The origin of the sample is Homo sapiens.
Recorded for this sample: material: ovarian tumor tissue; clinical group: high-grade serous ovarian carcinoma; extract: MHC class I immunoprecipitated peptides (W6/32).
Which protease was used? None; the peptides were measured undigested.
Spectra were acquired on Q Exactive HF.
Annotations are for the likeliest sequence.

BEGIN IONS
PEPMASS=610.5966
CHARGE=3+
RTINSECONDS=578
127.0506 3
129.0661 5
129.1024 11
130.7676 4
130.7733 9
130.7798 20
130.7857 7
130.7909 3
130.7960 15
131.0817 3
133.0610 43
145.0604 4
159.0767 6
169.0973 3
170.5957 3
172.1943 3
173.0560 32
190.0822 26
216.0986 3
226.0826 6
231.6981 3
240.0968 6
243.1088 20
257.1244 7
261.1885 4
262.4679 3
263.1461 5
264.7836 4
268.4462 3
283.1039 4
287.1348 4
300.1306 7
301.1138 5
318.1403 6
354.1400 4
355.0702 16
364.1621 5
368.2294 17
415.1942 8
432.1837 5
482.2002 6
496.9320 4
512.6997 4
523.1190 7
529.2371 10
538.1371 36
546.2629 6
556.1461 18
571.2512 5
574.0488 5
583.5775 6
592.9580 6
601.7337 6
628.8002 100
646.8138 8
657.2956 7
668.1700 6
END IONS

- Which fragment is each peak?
  133.0610 y1, 173.0560 y2-NH3, 190.0822 y2, 529.2371 b5, 415.1942 b4, 657.2956 b6, 300.1306 y3-H2O, 159.0767 b2, 318.1403 y3, 432.1837 y4, 301.1138 y3-NH3, 287.1348 b3, 131.0817 a2

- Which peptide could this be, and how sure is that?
  ASQQNQSGPSGNNQNQGN
Estimated confidence: 99%
Also possible: n/a

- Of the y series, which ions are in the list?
  y1, y2, y3 and y4.